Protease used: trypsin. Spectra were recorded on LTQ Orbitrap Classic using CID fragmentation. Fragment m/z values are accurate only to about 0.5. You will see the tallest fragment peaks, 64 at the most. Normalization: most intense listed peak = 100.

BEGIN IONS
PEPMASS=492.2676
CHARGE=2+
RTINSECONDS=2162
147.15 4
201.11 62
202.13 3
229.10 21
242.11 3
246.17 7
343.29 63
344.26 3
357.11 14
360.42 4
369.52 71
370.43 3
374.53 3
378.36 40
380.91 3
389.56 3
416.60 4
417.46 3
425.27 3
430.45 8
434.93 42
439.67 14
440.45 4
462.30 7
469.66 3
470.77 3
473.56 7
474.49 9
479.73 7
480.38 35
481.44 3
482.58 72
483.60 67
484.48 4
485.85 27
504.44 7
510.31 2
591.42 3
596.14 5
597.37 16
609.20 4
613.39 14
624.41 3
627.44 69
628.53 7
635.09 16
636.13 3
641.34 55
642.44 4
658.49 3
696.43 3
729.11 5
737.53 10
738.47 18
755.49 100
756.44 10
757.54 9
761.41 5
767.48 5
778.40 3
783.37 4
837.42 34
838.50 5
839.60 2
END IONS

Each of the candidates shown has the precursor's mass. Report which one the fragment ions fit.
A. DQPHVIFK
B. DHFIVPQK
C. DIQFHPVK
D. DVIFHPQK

DIQFHPVK, candidate C. How many b and y ions match? 4 for A, 3 for B, 15 for C and 3 for D.

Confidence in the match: 99%
Matched peaks: 147.15 y1+, 201.11 a2+, 229.10 b2+, 246.17 y2+, 343.29 y3+, 357.11 b3+, 378.36 y6++, 434.93 y7++, 462.30 y4-H2O+, 480.38 y4+, 481.44 y4+ iso1, 504.44 b4+, 613.39 a5+, 624.41 b5-NH3+, 627.44 y5+, 628.53 y5+ iso1, 641.34 b5+, 642.44 b5+ iso1, 738.47 b6+ or y6-NH3+, 755.49 y6+, 756.44 y6+ iso1, 837.42 b7+, 838.50 b7+ iso1